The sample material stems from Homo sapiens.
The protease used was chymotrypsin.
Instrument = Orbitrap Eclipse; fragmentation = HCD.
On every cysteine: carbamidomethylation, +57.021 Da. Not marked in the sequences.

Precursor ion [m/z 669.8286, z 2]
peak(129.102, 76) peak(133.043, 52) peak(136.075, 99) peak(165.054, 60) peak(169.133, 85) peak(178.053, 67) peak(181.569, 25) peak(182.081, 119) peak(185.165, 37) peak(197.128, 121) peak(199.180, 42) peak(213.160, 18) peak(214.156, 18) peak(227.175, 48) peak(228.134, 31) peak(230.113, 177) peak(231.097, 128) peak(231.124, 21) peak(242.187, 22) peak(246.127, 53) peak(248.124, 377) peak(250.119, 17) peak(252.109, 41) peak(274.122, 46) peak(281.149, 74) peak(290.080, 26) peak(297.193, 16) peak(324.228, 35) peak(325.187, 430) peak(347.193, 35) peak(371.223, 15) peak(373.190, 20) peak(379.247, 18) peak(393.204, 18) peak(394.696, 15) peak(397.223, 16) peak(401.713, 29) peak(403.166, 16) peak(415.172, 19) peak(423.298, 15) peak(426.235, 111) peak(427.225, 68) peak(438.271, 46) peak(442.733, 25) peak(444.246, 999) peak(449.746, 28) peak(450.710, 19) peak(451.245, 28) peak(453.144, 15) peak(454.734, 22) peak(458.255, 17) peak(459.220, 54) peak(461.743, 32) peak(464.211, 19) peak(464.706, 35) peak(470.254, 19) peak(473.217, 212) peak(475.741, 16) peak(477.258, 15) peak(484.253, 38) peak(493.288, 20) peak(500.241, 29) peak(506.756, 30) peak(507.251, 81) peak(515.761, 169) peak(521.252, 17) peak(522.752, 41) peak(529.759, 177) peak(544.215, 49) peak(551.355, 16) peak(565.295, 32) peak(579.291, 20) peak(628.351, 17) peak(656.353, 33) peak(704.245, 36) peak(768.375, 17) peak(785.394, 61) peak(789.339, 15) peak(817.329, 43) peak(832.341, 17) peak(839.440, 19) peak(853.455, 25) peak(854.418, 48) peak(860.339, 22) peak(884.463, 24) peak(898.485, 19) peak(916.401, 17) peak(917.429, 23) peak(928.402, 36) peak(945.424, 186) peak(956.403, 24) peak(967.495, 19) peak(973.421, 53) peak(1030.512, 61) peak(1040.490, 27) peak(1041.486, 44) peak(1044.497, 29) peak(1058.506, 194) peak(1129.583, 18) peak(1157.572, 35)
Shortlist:
1. IKHNYECLVY - 99%
PTMs: only the fixed ones
Molecular formula: C61H91N15O17S
Precursor mass error: -0.9 ppm
Share of listed intensity explained: 28%
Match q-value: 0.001
Protein match: X-ray repair cross-complementing protein 5 (XRCC5, P13010)
Position in protein: 412-421
Precursor neutral mass: 1337.643 Da
Termini: one end was not made by the enzyme
Matched peaks: b7++ 473.22, b8 1058.51, b7 945.42, b8++ 529.76, y1 182.08, Imm-Y 136.08, y2 281.15, a8 1030.51, b6 785.39, Imm-C(cam) 133.04, HNYE internal 544.22, b8-NH3 1041.49, b7-NH3 928.40, b9 1157.57, b7-NH3++ 464.71, b5 656.35, b8-H2O 1040.49, a7 917.43, b2 242.19, CLV internal 373.19, b4 493.29, b9++ 579.29, HNY internal 415.17, b7-H2O++ 464.21, b3 379.25, a9 1129.58, b6++ 393.20, b6-NH3 768.38, ECL internal 403.17, YEC internal 453.14